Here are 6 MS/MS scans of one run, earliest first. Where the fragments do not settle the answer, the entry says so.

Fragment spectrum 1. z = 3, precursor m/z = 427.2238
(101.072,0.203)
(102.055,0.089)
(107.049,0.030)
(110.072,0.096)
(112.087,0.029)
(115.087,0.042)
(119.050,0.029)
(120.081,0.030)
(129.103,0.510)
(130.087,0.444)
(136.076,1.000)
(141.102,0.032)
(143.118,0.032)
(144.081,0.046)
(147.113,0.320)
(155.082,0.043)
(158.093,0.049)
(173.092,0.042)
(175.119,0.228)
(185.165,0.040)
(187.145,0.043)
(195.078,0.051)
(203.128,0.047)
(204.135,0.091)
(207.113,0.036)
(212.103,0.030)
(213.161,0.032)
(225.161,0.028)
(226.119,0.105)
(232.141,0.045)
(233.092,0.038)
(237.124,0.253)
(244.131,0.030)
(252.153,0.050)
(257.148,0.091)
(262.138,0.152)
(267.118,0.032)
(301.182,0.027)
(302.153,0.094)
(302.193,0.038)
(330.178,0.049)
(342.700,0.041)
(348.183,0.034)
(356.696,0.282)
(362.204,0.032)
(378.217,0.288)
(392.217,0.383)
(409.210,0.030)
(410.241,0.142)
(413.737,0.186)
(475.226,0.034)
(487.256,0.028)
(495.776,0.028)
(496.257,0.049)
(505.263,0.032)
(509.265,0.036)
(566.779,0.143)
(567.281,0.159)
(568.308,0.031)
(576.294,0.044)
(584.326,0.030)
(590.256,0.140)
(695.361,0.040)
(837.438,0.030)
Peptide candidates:
* RRAEAQAAYDK as its M+1 isotope: very high
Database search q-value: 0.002
Peak labels:
| m/z | ion |
|---|---|
| 147.113 | y(1) |
| 262.138 | y(2) |
| 567.281 | y(5) |
| 257.148 | b(4) 2+ |
| 584.326 | b(5) |
| 356.696 | b(6) 2+ |
| 392.217 | b(7) 2+ |
| 509.265 | b(9) 2+ |
| 566.779 | b(10) 2+ |
| 129.103 | y(1)-H2O |
| 130.087 | y(1)-NH3 |
| 244.131 | y(2)-H2O |
| 695.361 | b(6)-NH3 |
| 348.183 | b(6)-NH3 2+ |
| 837.438 | b(8)-NH3 |
| 101.072 | imm(Q) |
| 102.055 | imm(E) |
| 112.087 | imm(R-NH3) |
| 136.076 | imm(Y) |

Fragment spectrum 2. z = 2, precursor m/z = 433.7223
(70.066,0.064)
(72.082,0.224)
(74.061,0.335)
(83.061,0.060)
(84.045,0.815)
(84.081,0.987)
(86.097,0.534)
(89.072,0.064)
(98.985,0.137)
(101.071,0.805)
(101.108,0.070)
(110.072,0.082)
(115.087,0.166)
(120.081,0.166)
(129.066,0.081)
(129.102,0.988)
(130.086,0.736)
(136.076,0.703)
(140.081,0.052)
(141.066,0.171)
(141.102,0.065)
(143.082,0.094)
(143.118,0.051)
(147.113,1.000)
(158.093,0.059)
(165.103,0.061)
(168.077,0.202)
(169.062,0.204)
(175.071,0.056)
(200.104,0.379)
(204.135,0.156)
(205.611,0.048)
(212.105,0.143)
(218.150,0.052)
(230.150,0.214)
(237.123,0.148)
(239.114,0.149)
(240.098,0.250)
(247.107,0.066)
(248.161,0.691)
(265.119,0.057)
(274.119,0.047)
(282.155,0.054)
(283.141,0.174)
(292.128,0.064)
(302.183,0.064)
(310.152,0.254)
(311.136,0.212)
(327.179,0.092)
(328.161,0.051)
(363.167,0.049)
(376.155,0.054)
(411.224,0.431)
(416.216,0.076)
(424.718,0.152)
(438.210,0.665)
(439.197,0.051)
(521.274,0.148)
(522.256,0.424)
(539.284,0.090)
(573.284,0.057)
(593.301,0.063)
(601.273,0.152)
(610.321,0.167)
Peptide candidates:
* QGAAQYTK: very high
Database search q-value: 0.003
Peak labels:
| m/z | ion |
|---|---|
| 147.113 | y(1) |
| 248.161 | y(2) |
| 411.224 | y(3) |
| 539.284 | y(4) |
| 610.321 | y(5) |
| 328.161 | b(4) |
| 129.102 | y(1)-H2O |
| 130.086 | y(1)-NH3 |
| 230.150 | y(2)-H2O |
| 521.274 | y(4)-H2O |
| 522.256 | y(4)-NH3 |
| 168.077 | b(2)-H2O |
| 169.062 | b(2)-NH3 |
| 239.114 | b(3)-H2O |
| 240.098 | b(3)-NH3 |
| 310.152 | b(4)-H2O |
| 311.136 | b(4)-NH3 |
| 438.210 | b(5)-H2O |
| 439.197 | b(5)-NH3 |
| 601.273 | b(6)-H2O |
| 101.071 | a(1) |
| 158.093 | a(2) |
| 424.718 | prec-H2O 2+ |
| 115.087 | int. AA-CO |
| 129.066 | int. GA |
| 143.082 | int. AA |
| 200.104 | int. AQ |
| 237.123 | int. YT-CO |
| 247.107 | int. YT-H2O |
| 265.119 | int. YT |
| 292.128 | int. QY |
| 363.167 | int. AQY |
| 74.061 | imm(T) |
| 84.045 | imm(Q-NH3) |
| 84.081 | imm(K-NH3) |
| 101.108 | imm(K) |
| 136.076 | imm(Y) |

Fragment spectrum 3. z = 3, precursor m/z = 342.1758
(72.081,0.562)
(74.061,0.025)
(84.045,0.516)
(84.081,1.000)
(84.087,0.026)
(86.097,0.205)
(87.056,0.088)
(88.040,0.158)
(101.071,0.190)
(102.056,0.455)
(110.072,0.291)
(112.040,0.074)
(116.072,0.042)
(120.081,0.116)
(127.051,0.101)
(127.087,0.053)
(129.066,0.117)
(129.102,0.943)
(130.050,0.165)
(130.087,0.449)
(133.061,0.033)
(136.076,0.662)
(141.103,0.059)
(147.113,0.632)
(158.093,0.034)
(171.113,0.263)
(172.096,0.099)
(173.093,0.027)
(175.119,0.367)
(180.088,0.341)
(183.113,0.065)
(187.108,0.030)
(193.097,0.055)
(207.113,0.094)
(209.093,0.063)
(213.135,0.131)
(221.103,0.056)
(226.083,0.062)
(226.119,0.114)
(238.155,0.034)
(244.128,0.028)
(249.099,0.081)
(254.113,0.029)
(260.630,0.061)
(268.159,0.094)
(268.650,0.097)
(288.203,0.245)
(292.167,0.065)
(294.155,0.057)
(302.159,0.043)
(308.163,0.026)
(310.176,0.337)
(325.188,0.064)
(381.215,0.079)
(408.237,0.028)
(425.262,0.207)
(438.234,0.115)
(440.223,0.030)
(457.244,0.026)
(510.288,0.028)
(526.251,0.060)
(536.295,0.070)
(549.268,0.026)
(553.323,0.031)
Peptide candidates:
* DKVNEGAYK as its M+1 isotope: very high
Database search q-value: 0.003
Peak labels:
| m/z | ion |
|---|---|
| 147.113 | y(1) |
| 74.061 | y(1) 2+ |
| 310.176 | y(2) |
| 381.215 | y(3) |
| 438.234 | y(4) |
| 244.128 | b(2) |
| 457.244 | b(4) |
| 129.102 | y(1)-H2O |
| 130.087 | y(1)-NH3 |
| 292.167 | y(2)-H2O |
| 549.268 | y(5)-H2O |
| 226.119 | b(2)-H2O |
| 325.188 | b(3)-H2O |
| 88.040 | a(1) |
| 72.081 | imm(V) |
| 84.045 | imm(E-H2O) |
| 84.081 | imm(K-NH3) |
| 87.056 | imm(N) |
| 102.056 | imm(E) |
| 136.076 | imm(Y) |

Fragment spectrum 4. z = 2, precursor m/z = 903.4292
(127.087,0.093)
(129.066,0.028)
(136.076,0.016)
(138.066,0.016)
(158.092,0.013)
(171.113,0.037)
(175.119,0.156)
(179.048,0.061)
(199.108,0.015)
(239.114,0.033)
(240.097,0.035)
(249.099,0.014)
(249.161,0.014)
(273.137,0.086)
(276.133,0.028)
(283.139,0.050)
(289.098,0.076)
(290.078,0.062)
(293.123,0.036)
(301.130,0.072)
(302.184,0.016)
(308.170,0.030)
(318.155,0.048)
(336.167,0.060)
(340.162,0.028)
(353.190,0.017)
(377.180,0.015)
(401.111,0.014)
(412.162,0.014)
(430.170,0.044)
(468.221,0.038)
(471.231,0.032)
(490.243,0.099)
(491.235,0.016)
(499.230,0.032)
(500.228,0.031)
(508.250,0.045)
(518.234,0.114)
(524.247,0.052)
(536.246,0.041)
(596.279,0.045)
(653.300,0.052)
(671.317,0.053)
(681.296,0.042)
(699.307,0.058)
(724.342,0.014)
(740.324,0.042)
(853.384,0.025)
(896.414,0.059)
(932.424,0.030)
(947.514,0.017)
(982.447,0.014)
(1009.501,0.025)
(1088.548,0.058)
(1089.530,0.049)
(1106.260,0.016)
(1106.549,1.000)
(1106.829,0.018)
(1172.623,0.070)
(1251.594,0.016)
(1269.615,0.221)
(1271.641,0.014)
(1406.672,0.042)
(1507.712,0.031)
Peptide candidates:
* EAPTHYPLGVSEFSDR as its M+1 isotope: very high
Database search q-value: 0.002
Peak labels:
| m/z | ion |
|---|---|
| 175.119 | y(1) |
| 377.180 | y(3) |
| 524.247 | y(4) |
| 740.324 | y(6) |
| 896.414 | y(8) |
| 1009.501 | y(9) |
| 1106.549 | y(10) |
| 1269.615 | y(11) |
| 1406.672 | y(12) |
| 1507.712 | y(13) |
| 536.246 | b(5) |
| 699.307 | b(6) |
| 158.092 | y(1)-NH3 |
| 1088.548 | y(10)-H2O |
| 1089.530 | y(10)-NH3 |
| 1251.594 | y(11)-H2O |
| 518.234 | b(5)-H2O |
| 681.296 | b(6)-H2O |
| 508.250 | a(5) |
| 671.317 | a(6) |
| 171.113 | int. LG |
| 199.108 | int. PT |
| 239.114 | int. TH |
| 273.137 | int. HY-CO |
| 301.130 | int. HY |
| 318.155 | int. PTH-H2O |
| 336.167 | int. PTH |
| 499.230 | int. PTHY |
| 136.076 | imm(Y) |

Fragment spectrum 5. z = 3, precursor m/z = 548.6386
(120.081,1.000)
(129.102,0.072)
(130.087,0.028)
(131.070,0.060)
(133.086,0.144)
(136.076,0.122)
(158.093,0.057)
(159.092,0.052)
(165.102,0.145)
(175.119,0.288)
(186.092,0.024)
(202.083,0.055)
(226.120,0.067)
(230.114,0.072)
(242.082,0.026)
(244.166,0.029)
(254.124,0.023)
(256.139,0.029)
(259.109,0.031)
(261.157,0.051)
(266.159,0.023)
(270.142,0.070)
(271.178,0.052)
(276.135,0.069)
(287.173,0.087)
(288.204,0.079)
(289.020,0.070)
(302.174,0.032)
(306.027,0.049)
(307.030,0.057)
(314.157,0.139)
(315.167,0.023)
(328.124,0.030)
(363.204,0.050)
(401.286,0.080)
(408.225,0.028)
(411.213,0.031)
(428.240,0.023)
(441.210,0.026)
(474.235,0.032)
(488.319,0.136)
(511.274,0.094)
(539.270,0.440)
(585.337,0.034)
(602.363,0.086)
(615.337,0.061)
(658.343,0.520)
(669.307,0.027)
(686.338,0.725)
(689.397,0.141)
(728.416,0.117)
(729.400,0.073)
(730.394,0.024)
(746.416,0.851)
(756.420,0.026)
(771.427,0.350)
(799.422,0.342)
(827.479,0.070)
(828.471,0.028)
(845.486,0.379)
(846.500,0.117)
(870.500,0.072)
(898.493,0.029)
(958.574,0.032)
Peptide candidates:
* (+43.01)-NRPQFLVGSNSLLR: high
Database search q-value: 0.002
Peak labels:
| m/z | ion |
|---|---|
| 175.119 | y(1) |
| 288.204 | y(2) |
| 401.286 | y(3) |
| 488.319 | y(4) |
| 602.363 | y(5) |
| 689.397 | y(6) |
| 746.416 | y(7) |
| 845.486 | y(8) |
| 958.574 | y(9) |
| 314.157 | b(2) |
| 411.213 | b(3) |
| 539.270 | b(4) |
| 270.142 | b(4) 2+ |
| 686.338 | b(5) |
| 799.422 | b(6) |
| 898.493 | b(7) |
| 158.093 | y(1)-NH3 |
| 271.178 | y(2)-NH3 |
| 585.337 | y(5)-NH3 |
| 827.479 | y(8)-H2O |
| 669.307 | b(5)-NH3 |
| 511.274 | a(4) |
| 658.343 | a(5) |
| 771.427 | a(6) |
| 870.500 | a(7) |
| 202.083 | int. SN |
| 226.120 | int. PQ |
| 276.135 | int. QF |
| 315.167 | int. NSL |
| 120.081 | imm(F) |

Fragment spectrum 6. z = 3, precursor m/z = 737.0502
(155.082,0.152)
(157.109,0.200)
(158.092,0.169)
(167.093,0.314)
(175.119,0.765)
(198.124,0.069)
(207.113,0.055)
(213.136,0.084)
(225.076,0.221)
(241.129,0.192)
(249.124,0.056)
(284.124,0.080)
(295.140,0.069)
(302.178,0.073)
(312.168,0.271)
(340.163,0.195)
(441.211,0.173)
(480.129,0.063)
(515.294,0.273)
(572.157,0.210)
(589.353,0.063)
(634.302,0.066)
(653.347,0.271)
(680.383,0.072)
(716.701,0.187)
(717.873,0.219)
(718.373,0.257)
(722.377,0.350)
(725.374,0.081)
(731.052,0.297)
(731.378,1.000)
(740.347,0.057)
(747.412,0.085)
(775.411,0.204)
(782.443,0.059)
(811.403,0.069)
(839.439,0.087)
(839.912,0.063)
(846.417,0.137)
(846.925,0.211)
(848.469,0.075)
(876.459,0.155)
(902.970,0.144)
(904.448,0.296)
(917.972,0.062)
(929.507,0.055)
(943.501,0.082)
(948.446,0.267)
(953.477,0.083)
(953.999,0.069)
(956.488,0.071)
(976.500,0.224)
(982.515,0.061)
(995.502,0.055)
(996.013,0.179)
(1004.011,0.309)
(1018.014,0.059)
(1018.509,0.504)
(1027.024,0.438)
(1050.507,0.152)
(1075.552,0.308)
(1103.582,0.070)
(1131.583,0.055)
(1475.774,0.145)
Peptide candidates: unidentified

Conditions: The sample was taken from Arabidopsis thaliana. The study follows Arabidopsis seed germination over 72 hours, from dry seed through 24, 36, 48, 60 and 72 hours after imbibition. It focuses on the heat-stable proteome, including late embryogenesis abundant proteins, alongside primary metabolites. Three biological replicates per time point were used for proteomics. Heat-stable protein fraction (95 °C, 10 min); filter-aided urea digestion with trypsin/Lys-C; C18 desalting; nanoLC on a PepMap C18 25 cm column with a 120 min gradient; Q Exactive HF, data-dependent top-10 positive-mode acquisition. Protein digestion was performed with trypsin. Mass spectrometer Q Exactive HF, fragmentation HCD.